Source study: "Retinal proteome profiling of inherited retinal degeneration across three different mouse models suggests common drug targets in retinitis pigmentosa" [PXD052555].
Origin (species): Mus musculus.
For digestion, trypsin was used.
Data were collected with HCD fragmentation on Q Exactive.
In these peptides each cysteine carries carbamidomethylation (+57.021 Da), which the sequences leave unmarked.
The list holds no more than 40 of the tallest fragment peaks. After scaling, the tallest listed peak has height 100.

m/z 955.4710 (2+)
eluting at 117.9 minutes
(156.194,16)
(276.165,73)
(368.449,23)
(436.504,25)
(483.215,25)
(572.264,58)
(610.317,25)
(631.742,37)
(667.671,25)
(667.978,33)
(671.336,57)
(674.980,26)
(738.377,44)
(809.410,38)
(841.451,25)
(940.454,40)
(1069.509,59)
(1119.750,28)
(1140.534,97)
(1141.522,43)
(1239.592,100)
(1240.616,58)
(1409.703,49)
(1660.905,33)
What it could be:
- DGVSAAAVVAEMASFLDTR, 0.99
Mods: none
Chemical formula: C81H132N22O29S
Calculated monoisotopic mass: 1908.9251 Da
Precursor mass error: +1.2 ppm
Intensity explained: 64%
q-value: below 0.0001
Source protein: Glucose 1,6-bisphosphate synthase (Pgm2l1, Q8CAA7)
Location: 448-466
Species: Mus musculus
Order not fixed by the main ion series: D1-A6, S14-D17, T18-R19
Interpreted peaks: y2 at 276.17; b6-H2O at 483.22; b7 at 572.26; b8 at 671.34; y6 at 738.38; y7 at 809.41; b10 at 841.45; y8 at 940.45; y9 at 1069.51; y10 at 1140.53; y11 at 1239.59; y13 at 1409.70